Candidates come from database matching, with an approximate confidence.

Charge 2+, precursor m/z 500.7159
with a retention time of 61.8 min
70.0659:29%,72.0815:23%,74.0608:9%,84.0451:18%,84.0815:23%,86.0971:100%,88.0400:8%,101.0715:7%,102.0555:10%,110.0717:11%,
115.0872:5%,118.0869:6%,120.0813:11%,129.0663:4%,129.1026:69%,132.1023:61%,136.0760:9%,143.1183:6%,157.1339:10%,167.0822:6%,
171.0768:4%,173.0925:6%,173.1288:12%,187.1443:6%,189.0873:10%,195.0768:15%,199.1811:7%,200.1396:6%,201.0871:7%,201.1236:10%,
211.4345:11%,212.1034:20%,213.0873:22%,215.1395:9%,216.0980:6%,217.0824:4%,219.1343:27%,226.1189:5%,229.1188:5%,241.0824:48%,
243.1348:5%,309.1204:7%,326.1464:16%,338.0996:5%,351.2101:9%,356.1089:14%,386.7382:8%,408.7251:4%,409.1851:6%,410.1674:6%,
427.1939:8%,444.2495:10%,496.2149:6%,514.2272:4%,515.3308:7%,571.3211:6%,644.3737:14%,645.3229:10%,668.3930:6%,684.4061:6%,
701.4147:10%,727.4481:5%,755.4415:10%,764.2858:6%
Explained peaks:
- immonium P, 70.0659
- immonium T, 74.0608
- a1, 84.0451
- immonium L/I, 86.0971
- immonium D, 88.0400
- immonium Q, 101.0715
- immonium E, 102.0555
- y1, 132.1023
- TS-H2O internal, 171.0768
- TS internal, 189.0873
- y2-H2O, 201.1236
- PN internal, 212.1034
- a2, 213.0873
- NT internal, 216.0980
- y2, 219.1343
- b2, 241.0824
- PNN internal, 326.1464
- b3-H2O, 338.0996
- b3, 356.1089
- PNNT internal, 427.1939
- PNNTS internal, 514.2272
- y6, 645.3229
- b7-H2O, 764.2858
Peptide: (pyro)-QEDPNNTSL (confidence 99%)
Elemental formula: C40H61N11O19
Calculated monoisotopic mass: 999.4145 Da
Error: +2.7 ppm
Matched intensity: 53%
Backbone bonds with an ion: 4 of 8
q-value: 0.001
Organism: Homo sapiens
Residues whose order the peaks leave open: Q1-E2, P4-T7

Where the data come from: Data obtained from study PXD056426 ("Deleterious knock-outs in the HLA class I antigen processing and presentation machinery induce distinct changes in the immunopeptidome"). Sample organism: Homo sapiens. The sample: strain: HAP1; material: cultured cells; extract: HLA class I immunopeptides (W6/32 immunoprecipitation). The experiment did not involve protease digestion of the sample. The peptide ions were fragmented by HCD; the mass spectrometer was Q Exactive HF.